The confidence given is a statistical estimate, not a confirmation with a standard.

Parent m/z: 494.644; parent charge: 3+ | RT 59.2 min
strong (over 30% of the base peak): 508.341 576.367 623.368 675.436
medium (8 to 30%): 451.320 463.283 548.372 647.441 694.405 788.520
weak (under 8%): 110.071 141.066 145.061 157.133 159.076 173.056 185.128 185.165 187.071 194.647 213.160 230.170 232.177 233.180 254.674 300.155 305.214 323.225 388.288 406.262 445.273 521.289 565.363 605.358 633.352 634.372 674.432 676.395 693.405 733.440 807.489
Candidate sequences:
1. (tmtpro)-TGIVLAN(deam)GK(tmtpro) - 99%
Mods: a TMTpro tag on the N-terminus, deamidation on N7 and a TMTpro tag on K9
Theoretical neutral mass: 1480.9110 Da
Backbone bonds with an ion: 8 of 8
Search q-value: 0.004
Labelled peaks: int. N(deam)G-CO (145.061), int. LA-CO (157.133), int. AN(deam)-CO (159.076), int. N(deam)G (173.056), int. LA (185.128), int. IV-CO (185.165), int. AN(deam) (187.071), int. IV (213.160), y2²⁺ (254.674), int. LAN(deam) (300.155), intact tag (305.214), b1 (406.262), b2-H2O (445.273), y1 (451.320), b2 (463.283), y2 (508.341), a3 (548.372), b3 (576.367), y3-H2O (605.358), y3 (623.368), a4 (647.441), b4 (675.436), y4-H2O (676.395), y4 (694.405), b5 (788.520), y5 (807.489)

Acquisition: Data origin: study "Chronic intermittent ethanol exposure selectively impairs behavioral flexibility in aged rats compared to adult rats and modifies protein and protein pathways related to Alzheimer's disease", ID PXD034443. Sample origin: Rattus norvegicus. Sample conditions: material: hippocampus; time: aged (70 weeks old at start); tmt mix: ethanol gavage and water gavage rats; fraction: 8. Enzyme: trypsin. Spectra from Q Exactive HF.